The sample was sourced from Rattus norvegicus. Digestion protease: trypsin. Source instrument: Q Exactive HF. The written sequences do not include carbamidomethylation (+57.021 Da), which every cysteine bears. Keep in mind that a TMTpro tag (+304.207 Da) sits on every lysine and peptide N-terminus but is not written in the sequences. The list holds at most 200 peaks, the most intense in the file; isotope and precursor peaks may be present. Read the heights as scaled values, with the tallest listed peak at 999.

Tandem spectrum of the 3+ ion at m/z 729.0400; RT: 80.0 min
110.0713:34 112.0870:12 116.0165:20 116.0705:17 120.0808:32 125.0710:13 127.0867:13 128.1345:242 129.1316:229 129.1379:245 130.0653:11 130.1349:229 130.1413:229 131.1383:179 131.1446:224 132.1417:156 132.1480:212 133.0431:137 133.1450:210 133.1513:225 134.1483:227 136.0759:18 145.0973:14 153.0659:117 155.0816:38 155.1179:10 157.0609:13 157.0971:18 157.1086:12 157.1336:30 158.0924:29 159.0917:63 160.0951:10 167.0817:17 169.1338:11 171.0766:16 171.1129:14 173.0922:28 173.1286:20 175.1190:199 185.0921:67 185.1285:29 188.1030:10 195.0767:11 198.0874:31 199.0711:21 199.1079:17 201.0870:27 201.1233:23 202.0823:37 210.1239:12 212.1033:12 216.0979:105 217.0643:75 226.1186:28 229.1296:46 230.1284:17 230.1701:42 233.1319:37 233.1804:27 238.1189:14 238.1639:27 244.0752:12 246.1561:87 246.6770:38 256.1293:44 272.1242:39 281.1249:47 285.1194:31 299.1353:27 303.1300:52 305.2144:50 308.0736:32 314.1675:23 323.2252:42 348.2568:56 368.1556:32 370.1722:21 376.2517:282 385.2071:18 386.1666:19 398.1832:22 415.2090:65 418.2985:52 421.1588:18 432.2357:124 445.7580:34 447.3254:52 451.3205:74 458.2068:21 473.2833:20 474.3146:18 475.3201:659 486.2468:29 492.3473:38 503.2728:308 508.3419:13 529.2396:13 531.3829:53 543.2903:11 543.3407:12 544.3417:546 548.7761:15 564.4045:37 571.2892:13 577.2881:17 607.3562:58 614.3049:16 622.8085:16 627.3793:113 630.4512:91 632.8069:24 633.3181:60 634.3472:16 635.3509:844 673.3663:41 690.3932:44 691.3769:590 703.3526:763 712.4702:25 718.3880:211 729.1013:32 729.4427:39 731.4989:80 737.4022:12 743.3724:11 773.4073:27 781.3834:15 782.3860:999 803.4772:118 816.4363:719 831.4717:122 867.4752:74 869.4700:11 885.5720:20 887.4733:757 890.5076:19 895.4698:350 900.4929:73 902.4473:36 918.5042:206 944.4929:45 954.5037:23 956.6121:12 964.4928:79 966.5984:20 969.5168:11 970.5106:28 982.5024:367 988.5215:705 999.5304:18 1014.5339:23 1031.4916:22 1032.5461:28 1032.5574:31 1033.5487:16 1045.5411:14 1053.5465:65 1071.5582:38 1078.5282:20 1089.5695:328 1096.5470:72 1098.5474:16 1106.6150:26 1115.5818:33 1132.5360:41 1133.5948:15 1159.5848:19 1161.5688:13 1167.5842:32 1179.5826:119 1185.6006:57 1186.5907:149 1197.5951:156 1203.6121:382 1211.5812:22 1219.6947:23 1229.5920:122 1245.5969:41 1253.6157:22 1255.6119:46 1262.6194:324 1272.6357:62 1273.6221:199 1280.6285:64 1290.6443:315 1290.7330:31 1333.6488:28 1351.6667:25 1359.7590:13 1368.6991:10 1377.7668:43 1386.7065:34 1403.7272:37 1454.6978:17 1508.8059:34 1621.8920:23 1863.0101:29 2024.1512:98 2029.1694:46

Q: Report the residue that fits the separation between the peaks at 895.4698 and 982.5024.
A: The spacing comes out at 87.0326. That corresponds to serine (S), residue mass 87.0320.

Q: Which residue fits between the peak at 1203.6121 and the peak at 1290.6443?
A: gap=87.0322; residue=serine (S); residue mass=87.0320

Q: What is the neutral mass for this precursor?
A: First m/z − 1.00728, then × 3: 2184.098 Da.

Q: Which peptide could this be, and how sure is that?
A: AVCM(ox)LSNTTAIAEAWAR (confidence 0.99)

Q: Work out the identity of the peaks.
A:
112.09	imm(R-NH3)
128.13	reporter
129.13	reporter
129.14	reporter
130.13	reporter
130.14	reporter
131.14	reporter
131.14	reporter
132.14	reporter
132.15	reporter
133.04	imm(C(cam))
133.15	reporter
133.15	reporter
134.15	reporter
145.10	internal TA-CO
155.08	internal TA-H2O
157.11	y(1)-H2O
157.13	internal AI-CO
158.09	y(1)-NH3
159.09	imm(W)
160.10	imm(W) isotope
173.09	internal TA
173.13	internal LS-CO
175.12	y(1)
185.13	internal AI
188.10	internal NT-CO
198.09	internal NT-H2O
201.09	internal AE
201.12	internal LS
202.08	internal SN
216.10	internal NT
229.13	y(2)-NH3
246.16	y(2)
272.12	internal AEA
285.12	internal SNT-H2O
303.13	internal SNT
305.21	tag ion
308.07	internal CM(ox)
348.26	a(1)
376.25	b(1)
385.21	internal AIAE
415.21	y(3)-NH3
421.16	internal CM(ox)L
432.24	y(3)
447.33	a(2)
458.21	internal AEAW
475.32	b(2)
486.25	y(4)-NH3
503.27	y(4)
607.36	a(3)
614.30	y(5)-H2O
635.35	b(3)
703.35	y(6)
718.39	b(4)-CH4SO
782.39	b(4)
816.44	y(7)
831.47	b(5)-CH4SO
867.48	a(5)
869.47	y(8)-H2O
887.47	y(8)
895.47	b(5)
918.50	b(6)-CH4SO
954.50	a(6)
964.49	b(6)-H2O
970.51	y(9)-H2O
982.50	b(6)
988.52	y(9)
1032.55	b(7)-CH4SO
1033.55	b(7)-CH4SO isotope
1071.56	y(10)-H2O
1078.53	b(7)-H2O
1089.57	y(10)
1096.55	b(7)
1133.59	b(8)-CH4SO
1179.58	b(8)-H2O
1185.60	y(11)-H2O
1186.59	y(11)-NH3
1197.60	b(8)
1203.61	y(11)
1272.64	y(12)-H2O
1273.62	y(12)-NH3
1280.63	b(9)-H2O
1290.64	y(12)
1351.67	b(10)-H2O
1386.71	y(13)-NH3
1403.73	y(13)

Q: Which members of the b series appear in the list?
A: b1, b2, b3, b4, b5, b6, b7 and b8.